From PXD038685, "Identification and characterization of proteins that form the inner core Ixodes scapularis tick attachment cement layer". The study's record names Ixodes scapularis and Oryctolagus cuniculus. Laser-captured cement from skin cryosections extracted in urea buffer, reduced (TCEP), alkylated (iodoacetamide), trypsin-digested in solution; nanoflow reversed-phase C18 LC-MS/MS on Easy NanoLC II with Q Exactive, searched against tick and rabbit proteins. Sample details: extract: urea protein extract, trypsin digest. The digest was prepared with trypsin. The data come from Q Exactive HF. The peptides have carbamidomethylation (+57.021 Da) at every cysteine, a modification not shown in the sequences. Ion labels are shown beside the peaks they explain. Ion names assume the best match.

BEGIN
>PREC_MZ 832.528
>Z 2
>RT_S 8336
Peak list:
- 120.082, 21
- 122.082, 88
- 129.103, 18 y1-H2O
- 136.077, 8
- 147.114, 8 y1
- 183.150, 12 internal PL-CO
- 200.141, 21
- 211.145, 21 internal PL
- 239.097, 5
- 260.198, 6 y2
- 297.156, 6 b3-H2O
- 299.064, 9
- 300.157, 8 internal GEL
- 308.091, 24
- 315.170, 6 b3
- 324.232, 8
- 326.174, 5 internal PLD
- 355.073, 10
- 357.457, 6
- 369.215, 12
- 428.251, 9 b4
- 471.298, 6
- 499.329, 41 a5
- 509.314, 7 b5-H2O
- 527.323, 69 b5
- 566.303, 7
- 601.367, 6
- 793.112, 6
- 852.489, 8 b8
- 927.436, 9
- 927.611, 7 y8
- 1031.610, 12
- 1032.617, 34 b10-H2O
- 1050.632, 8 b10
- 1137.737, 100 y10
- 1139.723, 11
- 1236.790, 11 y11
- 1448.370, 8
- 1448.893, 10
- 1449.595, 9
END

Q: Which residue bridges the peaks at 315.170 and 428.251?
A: gap=113.081; residue=leucine or isoleucine (L/I); residue mass=113.084

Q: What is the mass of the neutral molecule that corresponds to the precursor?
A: Applying (m/z − 1.00728) × 2 yields 1663.041 Da.

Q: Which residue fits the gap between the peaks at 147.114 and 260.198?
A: The gap comes to 113.084. The residue that fits is leucine or isoleucine (L/I), residue mass 113.084.

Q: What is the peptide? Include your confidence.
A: KGELVPLDVVLQLLK
Certainty: 0.99